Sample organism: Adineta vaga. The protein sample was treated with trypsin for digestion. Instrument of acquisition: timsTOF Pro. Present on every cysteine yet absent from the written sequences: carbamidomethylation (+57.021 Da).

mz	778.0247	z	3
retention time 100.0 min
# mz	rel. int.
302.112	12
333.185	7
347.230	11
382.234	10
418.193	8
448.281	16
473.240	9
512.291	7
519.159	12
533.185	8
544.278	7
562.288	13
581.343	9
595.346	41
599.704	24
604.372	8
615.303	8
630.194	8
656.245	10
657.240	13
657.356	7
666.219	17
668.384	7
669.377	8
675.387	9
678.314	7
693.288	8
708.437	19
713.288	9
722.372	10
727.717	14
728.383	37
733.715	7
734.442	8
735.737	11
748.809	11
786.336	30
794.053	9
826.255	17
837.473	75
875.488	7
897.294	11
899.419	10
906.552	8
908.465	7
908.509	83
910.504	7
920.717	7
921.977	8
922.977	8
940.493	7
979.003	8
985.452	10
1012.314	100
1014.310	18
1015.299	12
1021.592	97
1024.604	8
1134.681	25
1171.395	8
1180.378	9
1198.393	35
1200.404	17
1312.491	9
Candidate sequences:
  FCGGEDCADWLLAEIFTLSK (uncertain)
  FCGGEDCADWILAEIFTLSK (uncertain)
The I/L forms fit the peaks equally well.
Measured neutral mass: 2331.052 Da
Fragment annotation for the leading candidate: 302.112 [internal-DW] | 347.230 [y3] | 448.281 [y4] | 533.185 [b5-H2O] | 595.346 [y5] | 666.219 [b6] | 708.437 [y6] | 826.255 [b7] | 837.473 [y7] | 897.294 [b8] | 908.509 [y8] | 1012.314 [b9] | 1021.592 [y9] | 1134.681 [y10] | 1180.378 [b10-H2O] | 1198.393 [b10]